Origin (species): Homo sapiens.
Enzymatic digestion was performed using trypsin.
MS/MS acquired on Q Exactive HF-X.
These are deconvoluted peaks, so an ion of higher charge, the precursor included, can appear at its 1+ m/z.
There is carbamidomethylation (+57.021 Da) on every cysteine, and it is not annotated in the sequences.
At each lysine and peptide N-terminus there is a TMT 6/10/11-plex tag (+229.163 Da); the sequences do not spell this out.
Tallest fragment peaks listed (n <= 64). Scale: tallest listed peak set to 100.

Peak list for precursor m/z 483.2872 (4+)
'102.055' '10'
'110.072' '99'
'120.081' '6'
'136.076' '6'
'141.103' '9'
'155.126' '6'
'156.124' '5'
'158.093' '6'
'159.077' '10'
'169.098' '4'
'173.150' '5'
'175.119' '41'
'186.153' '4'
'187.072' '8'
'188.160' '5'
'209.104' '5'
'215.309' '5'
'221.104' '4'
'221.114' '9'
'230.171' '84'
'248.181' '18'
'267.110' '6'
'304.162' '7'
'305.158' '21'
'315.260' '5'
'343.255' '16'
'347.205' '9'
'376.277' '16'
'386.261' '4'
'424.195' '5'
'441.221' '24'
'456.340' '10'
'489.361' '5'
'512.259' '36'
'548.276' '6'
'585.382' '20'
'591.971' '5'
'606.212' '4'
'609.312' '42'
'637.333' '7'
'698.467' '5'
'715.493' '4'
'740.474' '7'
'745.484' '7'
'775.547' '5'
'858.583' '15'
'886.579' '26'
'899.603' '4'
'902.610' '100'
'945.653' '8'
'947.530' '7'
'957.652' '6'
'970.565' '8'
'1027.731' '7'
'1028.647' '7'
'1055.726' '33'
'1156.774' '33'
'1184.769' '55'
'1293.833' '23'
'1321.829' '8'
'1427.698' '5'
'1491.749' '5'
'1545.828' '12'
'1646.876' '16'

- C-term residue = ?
  Arginine, R.

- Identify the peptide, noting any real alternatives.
  LIELKEHPAHER (99%)

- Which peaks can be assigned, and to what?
  175.119: y1, 304.162: y2, 441.221: y3, 221.114: y3++, 512.259: y4, 609.312: y5, 305.158: y5++, 343.255: b1, 456.340: b2, 585.382: b3, 698.467: b4, 1055.726: b5, 1184.769: b6, 1321.829: b7, 158.093: y1-NH3, 424.195: y3-NH3, 315.260: a1, 1027.731: a5, 1156.774: a6, 1293.833: a7, 141.103: PA-CO internal, 169.098: PA internal, 209.104: AH internal, 267.110: EH internal, 102.055: imm. E, 110.072: imm. H, 230.171: intact tag

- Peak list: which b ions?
  b1, b2, b3, b4, b5, b6 and b7.

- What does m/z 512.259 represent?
  The signal at m/z 512.259 corresponds to y4, namely the last 4 residues (AHER), charge 1+.

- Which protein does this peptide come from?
  Coatomer subunit beta (COPB1, P53618), residues 305 to 316.